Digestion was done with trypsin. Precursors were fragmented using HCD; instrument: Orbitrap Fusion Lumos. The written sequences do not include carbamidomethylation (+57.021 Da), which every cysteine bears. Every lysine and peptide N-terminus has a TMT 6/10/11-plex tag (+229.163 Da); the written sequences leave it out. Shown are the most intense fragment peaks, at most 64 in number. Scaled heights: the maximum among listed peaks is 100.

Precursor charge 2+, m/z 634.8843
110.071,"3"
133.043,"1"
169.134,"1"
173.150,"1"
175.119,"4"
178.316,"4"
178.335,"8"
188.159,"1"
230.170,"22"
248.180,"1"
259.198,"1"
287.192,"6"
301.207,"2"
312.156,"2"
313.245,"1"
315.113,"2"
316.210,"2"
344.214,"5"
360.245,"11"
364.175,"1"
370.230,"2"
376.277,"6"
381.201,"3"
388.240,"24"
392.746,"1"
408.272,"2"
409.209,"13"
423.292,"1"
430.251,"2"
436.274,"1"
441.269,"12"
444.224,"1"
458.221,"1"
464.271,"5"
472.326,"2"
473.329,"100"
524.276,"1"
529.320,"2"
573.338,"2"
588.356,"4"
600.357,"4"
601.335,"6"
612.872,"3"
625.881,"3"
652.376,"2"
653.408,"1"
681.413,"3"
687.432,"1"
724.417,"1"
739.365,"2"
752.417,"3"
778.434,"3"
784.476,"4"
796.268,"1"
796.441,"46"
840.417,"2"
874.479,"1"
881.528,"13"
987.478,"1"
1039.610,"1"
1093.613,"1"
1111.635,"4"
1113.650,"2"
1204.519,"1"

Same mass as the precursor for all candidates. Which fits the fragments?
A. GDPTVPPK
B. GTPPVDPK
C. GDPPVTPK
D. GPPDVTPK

B fits best. Matched b and y ion counts: 4 for A, 12 for B, 4 for C and 4 for D.

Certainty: 99%
Peak identities:
ion	m/z
y2	473.329
b6	796.441
b2	388.240
cleaved tag	230.170
y6	881.528
internal PPVD	409.209
y6(2+)	441.269
a2	360.245
y1	376.277
b1	287.192
y4(2+)	344.214
y3	588.356
y5	784.476
parent-H2O(2+)	625.881
b6-H2O	778.434
b5	681.413
b2-H2O	370.230
internal PVD	312.156
y5(2+)	392.746
a1	259.198